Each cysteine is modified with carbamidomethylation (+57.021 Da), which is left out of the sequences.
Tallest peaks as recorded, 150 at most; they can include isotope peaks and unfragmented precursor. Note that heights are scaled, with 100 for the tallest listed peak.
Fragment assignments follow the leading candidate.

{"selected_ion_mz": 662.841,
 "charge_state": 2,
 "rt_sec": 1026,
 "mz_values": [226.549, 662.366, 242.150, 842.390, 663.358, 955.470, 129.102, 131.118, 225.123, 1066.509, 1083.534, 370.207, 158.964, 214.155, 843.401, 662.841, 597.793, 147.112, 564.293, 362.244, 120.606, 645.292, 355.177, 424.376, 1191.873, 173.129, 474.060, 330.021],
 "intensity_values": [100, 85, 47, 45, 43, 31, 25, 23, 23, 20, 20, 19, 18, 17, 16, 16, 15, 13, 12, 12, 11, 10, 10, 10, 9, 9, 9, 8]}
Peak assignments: b(2) 242.15, y(7) 842.39, y(8) 955.47, y(1)-H2O 129.10, b(2)-NH3 225.12, y(9)-NH3 1066.51, y(9) 1083.53, b(3) 370.21, a(2) 214.16, y(7) 13C 843.40, precursor²⁺ 662.84, y(10)-NH3²⁺ 597.79, y(1) 147.11, y(5) 564.29, y(3) 362.24
Leading candidate: LQQIYDSDKSK (confident)
PTMs: none
Molecular formula: C57H93N15O21
Share of listed intensity explained: 49%
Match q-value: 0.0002
Observed mass: 1323.667 Da
Order taken from the database: L1-Q2, Y5-D6, S7-D8, K9-S10

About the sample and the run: Material from Fomitopsis pinicola was analysed. The peptides result from digestion with trypsin. Data acquired on Orbitrap Exploris 480.